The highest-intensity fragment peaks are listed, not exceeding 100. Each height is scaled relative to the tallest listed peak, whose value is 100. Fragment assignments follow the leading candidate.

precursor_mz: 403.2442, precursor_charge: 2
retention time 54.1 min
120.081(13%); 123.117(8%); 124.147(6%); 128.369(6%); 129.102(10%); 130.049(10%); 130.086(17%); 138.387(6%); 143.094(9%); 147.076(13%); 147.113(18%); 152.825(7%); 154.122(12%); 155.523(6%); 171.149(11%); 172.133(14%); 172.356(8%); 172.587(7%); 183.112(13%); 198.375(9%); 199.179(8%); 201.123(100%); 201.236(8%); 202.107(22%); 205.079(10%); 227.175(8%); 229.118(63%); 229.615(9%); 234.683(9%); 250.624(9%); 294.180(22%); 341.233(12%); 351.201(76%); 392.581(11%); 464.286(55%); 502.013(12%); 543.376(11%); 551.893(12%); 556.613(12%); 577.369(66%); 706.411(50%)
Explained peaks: 147.113 [y1 +K] | 294.180 [y2 +F] | 351.201 [y3 +G] | 464.286 [y4 +I] | 577.369 [y5 +L] | 706.411 [y6 +E] | 229.118 [b2 +VE] | 129.102 [y1-H2O] | 130.086 [y1-NH3] | 201.123 [a2] | 199.179 [LI-CO internal] | 227.175 [LI internal] | 120.081 [immonium F]
Ranked matches:
#1 VELIGFK, probability 99%
Mods: none | Theoretical neutral mass: 804.4745 Da | Precursor error: -0.9 ppm | Intensity explained: 64% | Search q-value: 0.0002 | Neutral mass: 804.474 Da | Order not shown by the fragments: none

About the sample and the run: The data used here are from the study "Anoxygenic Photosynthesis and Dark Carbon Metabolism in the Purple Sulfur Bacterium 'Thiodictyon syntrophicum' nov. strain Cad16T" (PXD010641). Material from Candidatus Thiodictyon syntrophicum str. Cad16 was analysed. Experimental condition: strain: Cad16T; genome: GCA_002813775.1; material: cells from in situ dialysis bag culture; medium: autotrophic Pfennig's medium II; setting: Lake Cadagno chemocline, in situ. Proteins were subjected to digestion with trypsin. Mass spectrometer Q Exactive, fragmentation HCD.